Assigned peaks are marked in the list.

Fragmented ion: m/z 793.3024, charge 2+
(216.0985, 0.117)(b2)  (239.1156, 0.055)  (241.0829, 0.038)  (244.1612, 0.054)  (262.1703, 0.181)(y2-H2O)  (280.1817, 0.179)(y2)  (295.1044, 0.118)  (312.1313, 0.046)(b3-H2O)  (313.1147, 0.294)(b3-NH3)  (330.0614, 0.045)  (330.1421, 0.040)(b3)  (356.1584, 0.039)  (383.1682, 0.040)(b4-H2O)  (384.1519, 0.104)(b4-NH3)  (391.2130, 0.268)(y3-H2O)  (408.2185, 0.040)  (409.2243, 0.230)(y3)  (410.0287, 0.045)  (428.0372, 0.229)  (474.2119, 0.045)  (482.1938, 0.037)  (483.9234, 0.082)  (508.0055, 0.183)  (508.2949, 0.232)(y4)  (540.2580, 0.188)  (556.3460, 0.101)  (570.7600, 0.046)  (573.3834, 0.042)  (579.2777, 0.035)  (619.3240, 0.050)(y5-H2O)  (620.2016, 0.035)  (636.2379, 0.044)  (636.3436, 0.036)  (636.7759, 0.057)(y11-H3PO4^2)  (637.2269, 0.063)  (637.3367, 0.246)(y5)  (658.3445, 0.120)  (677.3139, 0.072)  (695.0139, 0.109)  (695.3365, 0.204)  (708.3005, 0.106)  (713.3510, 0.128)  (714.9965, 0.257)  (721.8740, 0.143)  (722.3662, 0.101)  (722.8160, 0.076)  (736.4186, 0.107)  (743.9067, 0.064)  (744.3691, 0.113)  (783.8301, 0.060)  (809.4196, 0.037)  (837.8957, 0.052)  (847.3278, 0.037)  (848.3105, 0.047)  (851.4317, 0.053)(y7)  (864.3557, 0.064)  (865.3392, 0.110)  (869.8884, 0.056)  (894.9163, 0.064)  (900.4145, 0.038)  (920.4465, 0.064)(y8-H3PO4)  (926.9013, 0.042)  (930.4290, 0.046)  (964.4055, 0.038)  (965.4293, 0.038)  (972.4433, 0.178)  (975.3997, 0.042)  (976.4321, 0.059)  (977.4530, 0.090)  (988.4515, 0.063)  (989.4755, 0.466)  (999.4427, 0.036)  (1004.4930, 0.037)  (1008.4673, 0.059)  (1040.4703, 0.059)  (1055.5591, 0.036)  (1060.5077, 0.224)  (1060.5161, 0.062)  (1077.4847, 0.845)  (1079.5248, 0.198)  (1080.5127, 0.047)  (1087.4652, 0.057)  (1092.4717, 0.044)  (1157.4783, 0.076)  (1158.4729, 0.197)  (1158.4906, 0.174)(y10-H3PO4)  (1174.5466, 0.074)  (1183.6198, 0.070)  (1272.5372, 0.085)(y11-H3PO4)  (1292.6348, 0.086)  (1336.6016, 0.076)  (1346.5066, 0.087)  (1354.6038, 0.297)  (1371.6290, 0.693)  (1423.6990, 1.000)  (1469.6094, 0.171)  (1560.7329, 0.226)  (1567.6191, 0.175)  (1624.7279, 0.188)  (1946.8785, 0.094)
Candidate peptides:
- QSNAS(ph)S(ph)DVEVEEK(+4) (99%)
Theoretical neutral mass: 1584.5896 Da
Precursor error: +0.4 ppm
Bond coverage: 7 of 12
Source protein: PC4 and SFRS1-interacting protein (PSIP1, O75475)
Protein's organism: Homo sapiens
Neutral mass: 1584.590 Da
Order taken from the database: Q1-S2, A4-S6, D7-V8, E12-K13

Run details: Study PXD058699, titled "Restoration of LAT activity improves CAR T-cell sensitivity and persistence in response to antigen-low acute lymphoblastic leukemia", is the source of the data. Organism(s): Homo sapiens. Enzyme: trypsin. Data were collected on Q Exactive HF-X. Processing: isotope clusters collapsed and converted to charge 1; other peaks left as measured.